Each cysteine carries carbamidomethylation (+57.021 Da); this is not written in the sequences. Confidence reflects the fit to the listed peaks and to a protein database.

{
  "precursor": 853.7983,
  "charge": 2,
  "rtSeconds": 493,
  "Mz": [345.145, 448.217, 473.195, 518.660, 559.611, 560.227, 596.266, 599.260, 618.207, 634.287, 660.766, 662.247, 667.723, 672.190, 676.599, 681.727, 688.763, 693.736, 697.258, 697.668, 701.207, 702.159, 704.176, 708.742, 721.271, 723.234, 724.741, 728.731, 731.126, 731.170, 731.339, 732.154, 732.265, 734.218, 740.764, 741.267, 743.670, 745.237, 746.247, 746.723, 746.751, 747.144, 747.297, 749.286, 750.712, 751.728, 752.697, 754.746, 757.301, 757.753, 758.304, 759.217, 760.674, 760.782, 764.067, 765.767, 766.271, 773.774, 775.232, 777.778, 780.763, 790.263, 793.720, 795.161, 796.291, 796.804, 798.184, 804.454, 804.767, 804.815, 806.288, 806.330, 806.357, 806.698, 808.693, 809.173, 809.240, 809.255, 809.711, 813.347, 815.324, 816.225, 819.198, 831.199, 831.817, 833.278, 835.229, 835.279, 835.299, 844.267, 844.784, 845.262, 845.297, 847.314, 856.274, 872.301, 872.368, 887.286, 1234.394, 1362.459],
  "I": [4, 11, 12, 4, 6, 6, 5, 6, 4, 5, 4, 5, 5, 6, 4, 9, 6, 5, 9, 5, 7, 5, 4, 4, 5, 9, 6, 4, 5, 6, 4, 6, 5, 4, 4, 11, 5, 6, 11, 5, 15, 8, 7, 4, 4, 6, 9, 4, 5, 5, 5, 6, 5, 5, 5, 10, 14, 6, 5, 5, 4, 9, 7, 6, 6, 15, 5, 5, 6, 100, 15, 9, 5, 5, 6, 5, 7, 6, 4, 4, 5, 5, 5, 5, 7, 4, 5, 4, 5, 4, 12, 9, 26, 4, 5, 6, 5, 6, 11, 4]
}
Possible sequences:
1. SQEQSCDS[Phospho]AGEGSER 0.80
2. SQEQSCDSAGEGS[Phospho]ER 0.15
Source protein: Rho GTPase-activating protein 12 (ARHGAP12, Q8IWW6)
Protein positions: 194-208
Explained peaks (top candidate): [(804.815, "prec-H3PO4++"), (845.297, "prec-NH3++"), (746.751, "y13++ M+1"), (473.195, "b4"), (844.784, "prec-H2O++"), (448.217, "y4"), (746.247, "y13++"), (1234.394, "y11"), (697.258, "y13-H3PO4++"), (681.727, "y12++"), (872.301, "y8"), (560.227, "b5"), (634.287, "y6"), (345.145, "b3"), (835.279, "b7"), (1362.459, "y12")]

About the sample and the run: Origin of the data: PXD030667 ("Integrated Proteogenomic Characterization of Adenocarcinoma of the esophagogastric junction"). Derived from Homo sapiens. Digestion protease: trypsin. Spectrometer: autoflex.